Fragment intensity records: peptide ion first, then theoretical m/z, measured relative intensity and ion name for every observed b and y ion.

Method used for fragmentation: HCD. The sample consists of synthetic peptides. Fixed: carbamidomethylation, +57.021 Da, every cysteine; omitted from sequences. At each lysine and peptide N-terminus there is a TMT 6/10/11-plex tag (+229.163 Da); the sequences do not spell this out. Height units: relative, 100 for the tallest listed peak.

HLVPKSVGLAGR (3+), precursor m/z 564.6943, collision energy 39
175.119|42 y1
184.118|1 b1 2+
232.140|4 y2
240.660|2 b2 2+
290.194|3 b3 2+
303.178|4 y3
367.229|55 b1
416.262|2 y4
473.283|11 y5
480.313|62 b2
508.824|3 y8 2+
517.350|7 b5 2+
557.351|100 y9 2+
560.866|11 b6 2+
579.382|38 b3
606.885|36 y10 2+
610.400|7 b7 2+
638.911|29 b8 2+
659.383|9 y7
663.427|39 y11 2+
695.453|13 b9 2+
730.971|8 b10 2+
759.482|12 b11 2+
1113.694|24 y9
1212.763|6 y10
1325.847|5 y11